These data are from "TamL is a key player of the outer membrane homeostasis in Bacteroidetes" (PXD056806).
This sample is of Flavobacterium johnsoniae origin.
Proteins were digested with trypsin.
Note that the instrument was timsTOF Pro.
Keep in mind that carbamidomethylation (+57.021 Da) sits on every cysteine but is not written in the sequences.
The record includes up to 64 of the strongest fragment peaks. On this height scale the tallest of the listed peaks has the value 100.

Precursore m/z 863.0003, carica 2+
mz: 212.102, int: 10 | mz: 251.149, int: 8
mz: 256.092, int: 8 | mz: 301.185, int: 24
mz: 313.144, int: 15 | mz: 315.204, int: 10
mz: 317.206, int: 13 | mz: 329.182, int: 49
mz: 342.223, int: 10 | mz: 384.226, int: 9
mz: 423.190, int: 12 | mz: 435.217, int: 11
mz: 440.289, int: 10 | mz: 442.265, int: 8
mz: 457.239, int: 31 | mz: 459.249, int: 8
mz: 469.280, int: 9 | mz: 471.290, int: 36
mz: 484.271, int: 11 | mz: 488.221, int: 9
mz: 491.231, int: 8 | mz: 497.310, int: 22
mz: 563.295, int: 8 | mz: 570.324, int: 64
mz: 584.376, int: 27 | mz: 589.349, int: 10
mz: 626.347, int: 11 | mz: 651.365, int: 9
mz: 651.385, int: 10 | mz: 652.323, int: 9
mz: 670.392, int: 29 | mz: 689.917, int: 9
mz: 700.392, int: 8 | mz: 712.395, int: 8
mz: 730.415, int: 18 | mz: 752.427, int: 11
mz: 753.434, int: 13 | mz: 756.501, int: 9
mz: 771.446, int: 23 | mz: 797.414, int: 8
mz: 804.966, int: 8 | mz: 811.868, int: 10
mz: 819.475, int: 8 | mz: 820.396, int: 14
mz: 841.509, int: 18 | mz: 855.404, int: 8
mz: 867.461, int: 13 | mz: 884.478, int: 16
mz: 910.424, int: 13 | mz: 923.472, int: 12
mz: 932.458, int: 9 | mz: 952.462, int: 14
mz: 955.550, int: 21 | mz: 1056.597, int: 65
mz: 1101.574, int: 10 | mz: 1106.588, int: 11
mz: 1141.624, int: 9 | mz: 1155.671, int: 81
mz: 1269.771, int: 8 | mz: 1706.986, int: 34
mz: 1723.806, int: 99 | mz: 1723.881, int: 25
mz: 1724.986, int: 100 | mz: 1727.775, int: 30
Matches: {"ATGVQIVTNSGIIGVAPK": "99%"}
Modified residues: none
Monoisotopic mass: 1723.9832 Da
Mass error: +1.6 ppm
Cleavages seen: 9 of 17
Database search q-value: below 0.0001
Source protein: TonB-linked outer membrane protein, SusC/RagA family (SAMN05444388_11366, A0A1M5UA12)
Residues: 145-162
Protein's organism: Flavobacterium johnsoniae
Neutral mass: 1723.986 Da
Order taken from the database: A1-V4, S10-I12, G14-V15, A16-K18
Explained peaks: 1724.986 is prec | 1155.671 is y12 | 1056.597 is y11 | 570.324 is b6 | 329.182 is b4 | 471.290 is y5 | 457.239 is b5 | 584.376 is y6 | 301.185 is a4 | 955.550 is y10 | 841.509 is y9 | 884.478 is b9 | 867.461 is b9-NH3 | 752.427 is b8-H2O | 212.102 is b3-H2O | 440.289 is internal-VQIV | 315.204 is y3 | 651.385 is b7-H2O | 689.917 is y14-H2O^2 | 469.280 is y10-H2O^2 | 1141.624 is b12 | 442.265 is internal-QIVT